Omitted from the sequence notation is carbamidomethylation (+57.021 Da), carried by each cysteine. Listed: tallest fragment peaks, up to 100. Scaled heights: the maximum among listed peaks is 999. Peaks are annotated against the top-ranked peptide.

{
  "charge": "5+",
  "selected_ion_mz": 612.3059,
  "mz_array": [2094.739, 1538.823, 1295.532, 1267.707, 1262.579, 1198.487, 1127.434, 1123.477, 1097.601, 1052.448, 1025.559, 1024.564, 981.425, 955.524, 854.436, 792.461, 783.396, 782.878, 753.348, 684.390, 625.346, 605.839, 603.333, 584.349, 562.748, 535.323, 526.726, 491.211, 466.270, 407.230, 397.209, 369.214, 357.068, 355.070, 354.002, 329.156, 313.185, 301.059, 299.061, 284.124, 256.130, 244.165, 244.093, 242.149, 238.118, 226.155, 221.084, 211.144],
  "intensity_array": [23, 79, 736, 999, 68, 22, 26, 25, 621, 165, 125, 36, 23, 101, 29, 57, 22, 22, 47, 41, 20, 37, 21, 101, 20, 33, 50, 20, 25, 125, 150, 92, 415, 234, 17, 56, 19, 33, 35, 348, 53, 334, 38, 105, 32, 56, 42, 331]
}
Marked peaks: 244.165 (y2 +PK), 407.230 (y3 +Y), 535.323 (y4 +K), 792.461 (y6 +EK), 955.524 (y7 +Y), 1097.601 (y9 +AA), 605.839 (y10^2 +L), 1267.707 (y11 +G), 1538.823 (y14 +GDV), 284.124 (b3 +DAP), 397.209 (b4 +L), 226.155 (y2-H2O), 625.346 (y11-H2O^2), 256.130 (a3), 369.214 (a4), 211.144 (internal-PL), 242.149 (internal-GLA), 244.093 (internal-AGD), 313.185 (internal-GLAA)
Assignment: DAPLPASMQAHEEAAGDVGLAAYEKKYPK (prob. 0.90)
Calculated mass: 3056.4913 Da; Precursor mass error: +0.6 ppm; Matched intensity: 59%; Protein's organism: Nitrososphaera viennensis; Neutral mass: 3056.493 Da

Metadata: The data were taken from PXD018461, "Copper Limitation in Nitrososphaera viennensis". The sample analysed here came from Nitrososphaera viennensis EN76. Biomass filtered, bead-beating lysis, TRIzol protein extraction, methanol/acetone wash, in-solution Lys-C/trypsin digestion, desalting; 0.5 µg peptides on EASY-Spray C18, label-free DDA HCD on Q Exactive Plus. Recorded for this sample: strain: EN76; material: cells; treatment: copper limitation (TETA chelator); time: 13 days; extract: TRIzol protein extract. The sample was digested using trypsin. Data were collected on Q Exactive Plus. Processing: isotope clusters collapsed and converted to charge 1; other peaks left as measured.